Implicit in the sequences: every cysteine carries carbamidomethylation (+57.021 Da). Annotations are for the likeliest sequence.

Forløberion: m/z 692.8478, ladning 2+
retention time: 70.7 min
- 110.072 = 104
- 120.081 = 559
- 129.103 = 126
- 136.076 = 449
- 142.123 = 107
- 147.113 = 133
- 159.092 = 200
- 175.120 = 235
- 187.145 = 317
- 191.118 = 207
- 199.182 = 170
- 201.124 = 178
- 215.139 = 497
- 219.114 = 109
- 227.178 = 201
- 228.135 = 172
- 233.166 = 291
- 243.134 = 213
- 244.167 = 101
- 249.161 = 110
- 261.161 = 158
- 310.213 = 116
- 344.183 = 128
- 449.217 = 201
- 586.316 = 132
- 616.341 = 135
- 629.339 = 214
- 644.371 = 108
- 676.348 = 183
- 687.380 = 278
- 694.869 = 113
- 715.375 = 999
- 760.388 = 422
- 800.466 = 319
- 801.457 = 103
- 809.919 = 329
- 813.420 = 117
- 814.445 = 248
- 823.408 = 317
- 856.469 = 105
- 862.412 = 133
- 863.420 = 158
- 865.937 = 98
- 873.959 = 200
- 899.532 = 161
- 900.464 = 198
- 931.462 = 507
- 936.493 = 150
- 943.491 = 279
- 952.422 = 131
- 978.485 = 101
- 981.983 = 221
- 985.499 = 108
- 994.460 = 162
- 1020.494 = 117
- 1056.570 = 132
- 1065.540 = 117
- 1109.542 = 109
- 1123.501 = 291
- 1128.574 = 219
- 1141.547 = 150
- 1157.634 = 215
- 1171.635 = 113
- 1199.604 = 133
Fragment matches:
ion	m/z
immonium F	120.081
y1-H2O	129.103
y1	147.113
a2	191.118
y2-NH3	201.124
b2	219.114
y4	449.217
y6	676.348
y7	823.408
b8	936.493
y9	1065.540
Proposed peptide: AFTELFQVACAK
Posterior probability: 0.70
Neutral mass: 1383.681 Da

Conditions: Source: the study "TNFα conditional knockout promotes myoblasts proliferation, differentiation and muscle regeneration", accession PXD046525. Sample origin: Mus musculus. The sample was digested using trypsin. Acquisition details: instrument Orbitrap Exploris 480, fragmentation HCD.